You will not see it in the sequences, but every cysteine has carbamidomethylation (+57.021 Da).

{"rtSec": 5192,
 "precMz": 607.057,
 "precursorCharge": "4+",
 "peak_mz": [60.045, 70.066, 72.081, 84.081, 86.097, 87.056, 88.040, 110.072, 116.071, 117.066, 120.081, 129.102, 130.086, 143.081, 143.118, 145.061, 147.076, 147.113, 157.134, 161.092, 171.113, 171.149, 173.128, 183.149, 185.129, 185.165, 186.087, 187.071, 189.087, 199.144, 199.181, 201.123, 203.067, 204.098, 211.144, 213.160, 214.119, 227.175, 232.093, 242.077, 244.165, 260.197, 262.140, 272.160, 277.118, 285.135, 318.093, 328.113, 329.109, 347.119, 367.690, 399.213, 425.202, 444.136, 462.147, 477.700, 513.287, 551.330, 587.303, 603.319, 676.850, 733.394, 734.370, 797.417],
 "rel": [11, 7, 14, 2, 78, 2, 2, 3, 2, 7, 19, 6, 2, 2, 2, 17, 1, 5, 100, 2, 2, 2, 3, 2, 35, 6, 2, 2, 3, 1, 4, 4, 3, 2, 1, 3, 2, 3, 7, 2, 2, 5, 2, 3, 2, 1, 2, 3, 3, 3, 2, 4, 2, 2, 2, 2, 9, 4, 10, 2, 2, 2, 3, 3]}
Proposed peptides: {"AISGSDDNSLIFHTAVPFKYDK": "90%"}
Modifications: none | Molecular formula: C110H165N27O35 | Explained intensity: 83% | Protein match: WD-repeat protein (CNAG_01547, J9VTG9) | Taxon: Cryptococcus neoformans | Measured neutral mass: 2424.199 Da
Peak labels: 60.045 imm(S), 70.066 imm(P), 72.081 imm(V), 84.081 imm(K-17), 86.097 imm(L/I), 87.056 imm(N), 88.040 imm(D), 110.072 imm(H), 117.066 int(SG-28), 120.081 imm(F), 129.102 y1-18, 130.086 y1-17, 143.118 int(AV-28), 145.061 int(SG), 147.113 y1, 157.134 a2, 171.113 int(AV), 173.128 int(IS-28), 185.129 b2, 199.181 int(LI-28), 201.123 int(IS), 203.067 int(SD), 204.098 y3-18^2, 227.175 int(LI), 232.093 int(SGS), 244.165 a3, 262.140 y2, 272.160 b3, 285.135 int(FH), 318.093 int(SDD), 347.119 int(SGSD), 399.213 y6^2, 425.202 y3, 603.319 y10^2, 676.850 y11^2, 733.394 y12^2, 797.417 y6

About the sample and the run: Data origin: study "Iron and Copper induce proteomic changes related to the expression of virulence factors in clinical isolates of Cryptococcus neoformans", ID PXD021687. The sample comes from Cryptococcus neoformans VNI. Recorded for this sample: strain: clinical isolate 2807 (VNI); material: cytoplasmic protein extract of yeast cells; medium: minimal medium. The peptides result from digestion with trypsin. The mass spectrometer was Q Exactive HF.